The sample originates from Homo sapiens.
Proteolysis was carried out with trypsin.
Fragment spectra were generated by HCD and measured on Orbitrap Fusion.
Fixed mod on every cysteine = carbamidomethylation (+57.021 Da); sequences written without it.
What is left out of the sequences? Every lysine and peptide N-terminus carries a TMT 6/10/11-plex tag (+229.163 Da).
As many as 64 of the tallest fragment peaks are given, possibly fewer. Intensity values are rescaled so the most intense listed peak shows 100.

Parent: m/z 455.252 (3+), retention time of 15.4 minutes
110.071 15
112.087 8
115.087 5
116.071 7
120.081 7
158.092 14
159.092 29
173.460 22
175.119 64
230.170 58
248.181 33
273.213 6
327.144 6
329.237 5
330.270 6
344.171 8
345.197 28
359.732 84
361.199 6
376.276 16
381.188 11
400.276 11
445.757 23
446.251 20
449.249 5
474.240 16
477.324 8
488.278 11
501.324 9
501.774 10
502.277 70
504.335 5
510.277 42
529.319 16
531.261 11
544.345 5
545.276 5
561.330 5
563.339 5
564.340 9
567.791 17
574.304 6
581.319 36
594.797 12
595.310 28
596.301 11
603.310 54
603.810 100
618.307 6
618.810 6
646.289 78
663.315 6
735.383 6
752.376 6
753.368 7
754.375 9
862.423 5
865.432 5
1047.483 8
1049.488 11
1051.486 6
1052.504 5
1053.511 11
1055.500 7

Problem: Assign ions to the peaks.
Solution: 175.119 y1, 361.199 y2, 359.732 y3++, 445.757 y5++, 510.277 y6++, 345.197 b1, 474.240 b2, 531.261 b3, 646.289 b4, 502.277 b5++, 158.092 y1-NH3, 344.171 y2-NH3, 449.249 precursor-H2O+++, 544.345 int(KW), 112.087 imm(R-NH3), 159.092 imm(W), 230.170 tag ion

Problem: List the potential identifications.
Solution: DEGDKWR [99%]

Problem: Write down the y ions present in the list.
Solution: y1, y2, y3, y5 and y6.

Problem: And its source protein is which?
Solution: Glutathione S-transferase class-mu 26 kDa isozyme (P08515, Schistosoma japonicum), residues 36 to 42.

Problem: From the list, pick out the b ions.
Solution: b1, b2, b3, b4 and b5.

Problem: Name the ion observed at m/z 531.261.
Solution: m/z 531.261 is b3: the first 3 residues (DEG), charge 1+.